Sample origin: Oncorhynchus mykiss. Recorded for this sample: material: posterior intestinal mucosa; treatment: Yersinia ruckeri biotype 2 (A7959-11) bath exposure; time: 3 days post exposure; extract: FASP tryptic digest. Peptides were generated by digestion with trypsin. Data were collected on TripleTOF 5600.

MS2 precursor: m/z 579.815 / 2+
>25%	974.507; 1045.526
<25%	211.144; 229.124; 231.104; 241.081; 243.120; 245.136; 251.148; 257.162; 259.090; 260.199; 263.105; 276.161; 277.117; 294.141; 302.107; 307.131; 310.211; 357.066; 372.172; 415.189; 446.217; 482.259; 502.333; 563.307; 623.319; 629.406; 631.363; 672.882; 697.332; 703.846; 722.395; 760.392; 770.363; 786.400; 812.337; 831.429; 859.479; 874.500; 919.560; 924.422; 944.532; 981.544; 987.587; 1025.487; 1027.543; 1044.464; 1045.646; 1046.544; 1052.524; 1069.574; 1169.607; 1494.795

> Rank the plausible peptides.
LADDLEEILK (confidence 0.99)

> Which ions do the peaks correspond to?
* 260.199 = y2
* 415.189 = b4
* 502.333 = y4
* 631.363 = y5
* 859.479 = y7
* 974.507 = y8
* 1027.543 = y9-H2O
* 1045.526 = y9

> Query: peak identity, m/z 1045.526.
The signal at m/z 1045.526 corresponds to y9, namely the last 9 residues (ADDLEEILK), charge 1+.

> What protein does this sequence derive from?
ST14 transmembrane serine protease matriptase (A0A8C7RZB9), residues 105 to 114; it is shared, with other genes numbering 3.